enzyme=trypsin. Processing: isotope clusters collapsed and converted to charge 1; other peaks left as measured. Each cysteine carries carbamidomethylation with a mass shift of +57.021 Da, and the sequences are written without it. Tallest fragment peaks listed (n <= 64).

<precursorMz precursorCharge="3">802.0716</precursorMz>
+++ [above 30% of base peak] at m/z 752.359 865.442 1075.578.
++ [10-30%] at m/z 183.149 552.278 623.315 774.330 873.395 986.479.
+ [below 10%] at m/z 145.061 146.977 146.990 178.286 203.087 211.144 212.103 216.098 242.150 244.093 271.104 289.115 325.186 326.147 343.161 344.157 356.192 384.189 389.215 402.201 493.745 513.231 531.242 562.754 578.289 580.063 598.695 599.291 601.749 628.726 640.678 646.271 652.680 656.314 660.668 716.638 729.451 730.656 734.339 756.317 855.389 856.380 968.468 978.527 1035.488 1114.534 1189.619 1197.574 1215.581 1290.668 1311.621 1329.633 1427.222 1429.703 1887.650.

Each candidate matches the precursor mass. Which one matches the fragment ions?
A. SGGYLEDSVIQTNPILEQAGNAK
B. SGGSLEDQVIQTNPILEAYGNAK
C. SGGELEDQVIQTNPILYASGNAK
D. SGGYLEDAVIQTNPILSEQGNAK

B.

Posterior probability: 0.99
Explained peaks: y10 at 1075.578; y8 at 865.442; y7 at 752.359; b9 at 873.395; b10 at 986.479; y6 at 623.315; int(PI-CO) at 183.149; b8 at 774.330; y5 at 552.278; b10-H2O at 968.468; y9 at 978.527; y11 at 1189.619; b13 at 1329.633; y4 at 389.215; b9-H2O at 855.389; b11 at 1114.534; y12 at 1290.668; b6 at 531.242; b5 at 402.201; b7 at 646.271; int(DQ) at 244.093; b12 at 1215.581; b8-H2O at 756.317; int(QTN) at 344.157; b6-H2O at 513.231; b5-H2O at 384.189; int(NP) at 212.103; int(IQ) at 242.150; b12-H2O at 1197.574; int(PI) at 211.144; int(NPI) at 325.186; b4 at 289.115; b13-H2O at 1311.621; int(QTN-H2O) at 326.147; b2 at 145.061; b4-H2O at 271.104; int(DQV) at 343.161; int(TN) at 216.098